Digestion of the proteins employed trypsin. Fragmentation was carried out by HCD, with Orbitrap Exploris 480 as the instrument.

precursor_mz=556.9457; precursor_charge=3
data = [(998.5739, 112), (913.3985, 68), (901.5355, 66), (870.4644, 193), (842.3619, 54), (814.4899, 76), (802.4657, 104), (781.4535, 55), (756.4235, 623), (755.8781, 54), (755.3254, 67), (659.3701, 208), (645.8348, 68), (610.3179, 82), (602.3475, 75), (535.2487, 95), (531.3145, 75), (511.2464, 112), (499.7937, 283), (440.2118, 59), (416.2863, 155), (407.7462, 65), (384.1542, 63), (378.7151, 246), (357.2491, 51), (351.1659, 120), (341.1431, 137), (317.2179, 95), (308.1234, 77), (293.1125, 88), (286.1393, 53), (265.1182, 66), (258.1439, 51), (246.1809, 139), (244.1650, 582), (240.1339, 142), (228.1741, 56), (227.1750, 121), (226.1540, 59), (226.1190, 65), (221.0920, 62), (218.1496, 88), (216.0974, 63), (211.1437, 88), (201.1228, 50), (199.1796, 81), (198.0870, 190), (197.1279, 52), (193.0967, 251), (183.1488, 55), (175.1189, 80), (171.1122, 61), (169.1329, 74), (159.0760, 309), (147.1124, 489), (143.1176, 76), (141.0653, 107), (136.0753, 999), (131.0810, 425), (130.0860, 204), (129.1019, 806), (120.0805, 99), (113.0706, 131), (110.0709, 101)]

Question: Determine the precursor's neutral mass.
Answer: Neutral mass = 3 × (m/z − 1.00728) = 1667.815 Da.

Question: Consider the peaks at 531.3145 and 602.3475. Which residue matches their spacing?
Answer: With a residue mass of 71.0371, alanine (A) matches the gap of 71.0330.

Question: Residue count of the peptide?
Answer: Residue count: 16.

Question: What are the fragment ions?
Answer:
147.1124 y1 +K
246.1809 y2 +V
317.2179 y3 +A
416.2863 y4 +V
531.3145 y5 +D
602.3475 y6 +A
659.3701 y7 +G
756.4235 y8 +P
378.7151 y8^2+
870.4644 y9 +N
645.8348 y12^2+ +YEK
755.8781 y14^2+ +GY
159.0760 b2 +AS
216.0974 b3 +G
913.3985 b8
129.1019 y1-H2O
130.0860 y1-NH3
141.0653 b2-H2O
198.0870 b3-H2O
131.0810 a2
143.1176 internal VA-CO
171.1122 internal VA
193.0967 internal GY-CO
221.0920 internal GY
226.1190 internal PGA
240.1339 internal EK-H2O
258.1439 internal EK
265.1182 internal YE-CO
286.1393 internal ADV
293.1125 internal YE
308.1234 internal SGY
341.1431 internal PGAD
384.1542 internal GYY
440.2118 internal PGADV
511.2464 internal PGADVA
535.2487 internal YEKN
136.0753 Y immonium

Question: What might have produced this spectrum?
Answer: {"ASGYYEKNPGADVAVK": "99%"}

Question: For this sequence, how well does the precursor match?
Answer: The error is -0.1 ppm, given a calculated m/z of 556.9458.

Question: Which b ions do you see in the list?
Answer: b2, b3 and b8.